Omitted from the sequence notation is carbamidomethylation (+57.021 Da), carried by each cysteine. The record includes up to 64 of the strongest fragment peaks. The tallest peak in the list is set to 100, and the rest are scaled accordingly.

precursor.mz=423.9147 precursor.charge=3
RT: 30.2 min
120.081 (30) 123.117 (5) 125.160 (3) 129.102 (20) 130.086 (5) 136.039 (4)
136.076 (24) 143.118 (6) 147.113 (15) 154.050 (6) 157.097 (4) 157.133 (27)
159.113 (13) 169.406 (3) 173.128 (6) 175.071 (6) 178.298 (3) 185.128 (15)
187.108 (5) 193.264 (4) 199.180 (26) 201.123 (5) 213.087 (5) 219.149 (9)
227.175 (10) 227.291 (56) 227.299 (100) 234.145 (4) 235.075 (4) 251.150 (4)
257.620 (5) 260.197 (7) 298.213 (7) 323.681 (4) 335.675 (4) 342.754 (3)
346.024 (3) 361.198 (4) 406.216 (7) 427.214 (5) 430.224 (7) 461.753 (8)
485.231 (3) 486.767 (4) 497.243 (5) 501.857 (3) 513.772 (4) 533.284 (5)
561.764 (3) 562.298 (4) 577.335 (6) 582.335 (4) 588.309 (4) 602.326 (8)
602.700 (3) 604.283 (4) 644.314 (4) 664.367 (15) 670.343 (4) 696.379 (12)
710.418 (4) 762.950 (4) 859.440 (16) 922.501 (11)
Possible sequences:
#1 LLALYNQGHIK (near certain)
Modifications: none | Calculated mass: 1268.7241 Da | Explained intensity: 26% | Bond coverage: 7 of 10 | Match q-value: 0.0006 | From protein: Synaptic vesicle membrane protein VAT-1 homolog (VAT1, Q99536) | Location: 345-355 | Organism: Homo sapiens | Measured neutral mass: 1268.722 Da
Assigned peaks: y1-H2O 129.102 | y1-NH3 130.086 | immonium Y 136.076 | y1 147.113 | a2 199.180 | b2 227.175 | y2 260.197 | b3 298.213 | y7++ 430.224 | y8++ 486.767 | y9-NH3++ 513.772 | y5 582.335 | y6 696.379 | y7 859.440

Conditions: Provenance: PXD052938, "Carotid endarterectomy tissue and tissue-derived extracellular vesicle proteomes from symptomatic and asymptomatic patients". This sample is of Homo sapiens origin. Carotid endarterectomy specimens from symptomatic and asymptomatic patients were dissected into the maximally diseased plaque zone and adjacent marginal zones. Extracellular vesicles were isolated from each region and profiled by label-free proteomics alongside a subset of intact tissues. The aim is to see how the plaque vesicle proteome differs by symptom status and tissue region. Protease: trypsin. Tandem mass spectra were obtained on Orbitrap Exploris 480 by means of HCD fragmentation.